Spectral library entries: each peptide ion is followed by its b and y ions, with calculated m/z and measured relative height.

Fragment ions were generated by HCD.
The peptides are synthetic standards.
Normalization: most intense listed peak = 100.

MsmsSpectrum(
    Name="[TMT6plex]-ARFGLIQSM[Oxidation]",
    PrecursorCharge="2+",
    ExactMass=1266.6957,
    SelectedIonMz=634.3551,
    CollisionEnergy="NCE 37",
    ions={166.053: (37, "y1"), 253.085: (31, "y2"), 301.207: (6, "b1"), 331.203: (10, "b4^2+"), 381.144: (4, "y3"), 387.745: (29, "b5^2+"), 444.287: (44, "b6^2+"), 457.308: (9, "b2"), 508.316: (100, "b7^2+"), 551.832: (37, "b8^2+"), 604.377: (3, "b3"), 661.398: (10, "b4"), 774.482: (57, "b5"), 887.566: (54, "b6"), 1015.625: (24, "b7"), 1102.657: (6, "b8")}
)

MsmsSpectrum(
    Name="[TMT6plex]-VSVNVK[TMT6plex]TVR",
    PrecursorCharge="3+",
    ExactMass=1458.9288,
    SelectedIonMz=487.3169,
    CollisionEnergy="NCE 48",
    ions={175.119: (100, "y1"), 274.187: (13, "y2"), 329.239: (42, "b1"), 366.750: (2, "y4^2+"), 375.235: (12, "y3"), 416.271: (74, "b2"), 473.306: (2, "y6^2+"), 515.339: (36, "b3"), 522.840: (3, "y7^2+"), 543.358: (16, "b6^2+"), 566.356: (9, "y8^2+"), 593.882: (4, "b7^2+"), 629.382: (54, "b4"), 728.450: (12, "b5"), 732.493: (3, "y4"), 831.561: (3, "y5"), 945.604: (4, "y6"), 1044.673: (1, "y7"), 1131.705: (8, "y8")}
)

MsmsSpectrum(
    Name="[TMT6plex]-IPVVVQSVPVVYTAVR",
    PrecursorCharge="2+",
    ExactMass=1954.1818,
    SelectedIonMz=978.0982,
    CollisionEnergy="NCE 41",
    ions={175.119: (28, "y1"), 274.187: (3, "y2"), 343.254: (100, "b1"), 345.224: (6, "y3"), 440.307: (10, "b2"), 446.272: (5, "y4"), 539.375: (19, "b3"), 609.336: (6, "y5"), 638.444: (19, "b4"), 708.404: (5, "y6"), 737.512: (9, "b5"), 807.472: (2, "y7"), 865.571: (4, "b6"), 904.525: (32, "y8"), 952.603: (4, "b7"), 1003.594: (6, "y9"), 1051.671: (3, "b8"), 1090.625: (13, "y10"), 1218.684: (12, "y11"), 1317.753: (14, "y12"), 1416.821: (8, "y13"), 1515.889: (2, "y14"), 1612.942: (35, "y15")}
)

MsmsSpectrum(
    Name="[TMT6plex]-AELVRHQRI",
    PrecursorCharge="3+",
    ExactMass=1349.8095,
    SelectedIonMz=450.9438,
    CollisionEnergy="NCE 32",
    ions={132.102: (6, "y1"), 277.164: (15, "y4^2+"), 288.203: (7, "y2"), 301.207: (12, "b1"), 355.214: (14, "y5^2+"), 399.755: (70, "b5^2+"), 404.749: (50, "y6^2+"), 416.262: (29, "y3"), 430.250: (100, "b2"), 461.291: (69, "y7^2+"), 468.285: (44, "b6^2+"), 525.812: (10, "y8^2+"), 532.314: (51, "b7^2+"), 543.334: (72, "b3"), 553.320: (66, "y4"), 642.402: (26, "b4")}
)

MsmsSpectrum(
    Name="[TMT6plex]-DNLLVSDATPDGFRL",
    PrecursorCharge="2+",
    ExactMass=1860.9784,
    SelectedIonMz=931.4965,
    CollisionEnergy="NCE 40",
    ions={288.203: (4, "y2"), 345.197: (39, "b1"), 435.271: (3, "y3"), 459.240: (52, "b2"), 492.293: (100, "y4"), 572.324: (59, "b3"), 685.408: (46, "b4"), 704.373: (7, "y6"), 784.477: (14, "b5"), 805.420: (2, "y7"), 871.509: (4, "b6"), 876.457: (25, "y8"), 986.536: (19, "b7"), 991.484: (2, "y9"), 1057.573: (6, "b8"), 1078.516: (4, "y10"), 1158.620: (3, "b9"), 1177.585: (6, "y11"), 1290.669: (4, "y12"), 1370.700: (2, "b11"), 1403.753: (2, "y13"), 1517.796: (2, "y14")}
)

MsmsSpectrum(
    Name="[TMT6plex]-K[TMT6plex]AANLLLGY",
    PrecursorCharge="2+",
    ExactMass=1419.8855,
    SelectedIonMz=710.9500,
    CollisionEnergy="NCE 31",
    ions={182.081: (3, "y1"), 239.103: (3, "y2"), 352.187: (2, "y3"), 422.276: (13, "b4^2+"), 478.818: (55, "b5^2+"), 535.360: (100, "b6^2+"), 587.428: (2, "b1"), 591.902: (51, "b7^2+"), 620.413: (22, "b8^2+"), 729.502: (1, "b3"), 843.545: (3, "b4"), 956.629: (5, "b5"), 1069.713: (6, "b6")}
)

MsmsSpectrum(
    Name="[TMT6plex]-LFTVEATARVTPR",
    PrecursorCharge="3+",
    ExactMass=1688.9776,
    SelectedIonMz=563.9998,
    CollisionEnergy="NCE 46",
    ions={175.119: (62, "y1"), 272.172: (34, "y2"), 314.698: (3, "y5^2+"), 343.254: (79, "b1"), 350.217: (5, "y6^2+"), 373.219: (16, "y3"), 436.259: (21, "y8^2+"), 472.288: (27, "y4"), 490.323: (80, "b2"), 500.780: (2, "y9^2+"), 550.315: (5, "y10^2+"), 591.370: (100, "b3"), 600.838: (10, "y11^2+"), 609.856: (9, "b9^2+"), 674.373: (9, "y12^2+"), 690.439: (35, "b4"), 699.426: (3, "y6"), 758.440: (4, "b12^2+"), 800.474: (5, "y7"), 819.481: (33, "b5"), 871.511: (3, "y8"), 890.518: (8, "b6"), 991.566: (2, "b7"), 1000.553: (5, "y9"), 1200.670: (2, "y11")}
)

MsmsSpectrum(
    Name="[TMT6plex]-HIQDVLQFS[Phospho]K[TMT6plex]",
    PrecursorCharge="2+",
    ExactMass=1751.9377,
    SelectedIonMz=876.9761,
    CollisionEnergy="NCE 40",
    ions={367.229: (100, "b1"), 376.276: (52, "y1"), 608.372: (13, "b3"), 723.399: (76, "b4"), 822.467: (20, "b5"), 935.551: (12, "b6"), 1063.610: (8, "b7")}
)

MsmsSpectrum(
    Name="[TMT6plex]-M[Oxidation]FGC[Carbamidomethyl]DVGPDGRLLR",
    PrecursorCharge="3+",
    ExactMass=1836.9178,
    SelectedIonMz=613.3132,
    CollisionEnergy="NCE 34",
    ions={175.119: (18, "y1"), 307.708: (64, "y5^2+"), 377.206: (2, "b1"), 401.287: (2, "y3"), 413.748: (5, "y7^2+"), 442.259: (7, "y8^2+"), 491.793: (100, "y9^2+"), 614.410: (2, "y5"), 731.367: (5, "y13^2+"), 856.353: (9, "b5")}
)

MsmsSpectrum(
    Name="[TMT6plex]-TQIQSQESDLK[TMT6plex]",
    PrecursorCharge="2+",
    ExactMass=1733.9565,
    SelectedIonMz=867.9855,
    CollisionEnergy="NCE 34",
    ions={331.218: (26, "b1"), 376.276: (37, "y1"), 459.276: (49, "b2"), 489.360: (100, "y2"), 572.361: (34, "b3"), 604.387: (8, "y3"), 691.419: (21, "y4"), 700.419: (29, "b4"), 787.451: (11, "b5"), 820.461: (13, "y5"), 915.510: (10, "b6"), 948.520: (7, "y6"), 1035.552: (22, "y7"), 1044.552: (11, "b7"), 1131.584: (4, "b8"), 1163.611: (16, "y8"), 1246.611: (38, "b9"), 1276.695: (10, "y9"), 1359.695: (7, "b10"), 1404.753: (6, "y10")}
)

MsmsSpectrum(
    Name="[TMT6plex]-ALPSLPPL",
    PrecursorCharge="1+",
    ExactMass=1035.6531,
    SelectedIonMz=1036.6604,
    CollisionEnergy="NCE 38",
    ions={229.155: (42, "y2"), 301.207: (87, "b1"), 326.207: (50, "y3"), 414.291: (100, "b2"), 511.344: (8, "b3"), 598.376: (76, "b4"), 711.460: (21, "b5"), 736.460: (5, "y7")}
)

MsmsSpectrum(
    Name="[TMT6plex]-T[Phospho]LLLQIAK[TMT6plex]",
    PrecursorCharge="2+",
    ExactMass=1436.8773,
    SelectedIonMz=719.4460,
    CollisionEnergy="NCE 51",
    ions={376.276: (100, "y1"), 411.184: (32, "b1"), 447.313: (95, "y2"), 524.268: (5, "b2"), 560.397: (34, "y3"), 637.352: (6, "b3"), 688.456: (14, "y4"), 801.540: (9, "y5"), 914.624: (3, "y6"), 1027.708: (1, "y7")}
)

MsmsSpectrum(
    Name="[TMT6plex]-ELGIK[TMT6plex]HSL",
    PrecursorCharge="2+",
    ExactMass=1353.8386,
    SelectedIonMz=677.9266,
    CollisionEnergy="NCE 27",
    ions={356.193: (15, "y3"), 359.213: (43, "b1"), 472.297: (33, "b2"), 498.824: (10, "y7^2+"), 500.334: (25, "b5^2+"), 529.318: (8, "b3"), 568.863: (100, "b6^2+"), 612.379: (83, "b7^2+"), 642.402: (24, "b4"), 713.451: (20, "y4"), 826.535: (4, "y5"), 883.556: (21, "y6"), 996.640: (22, "y7"), 999.660: (15, "b5")}
)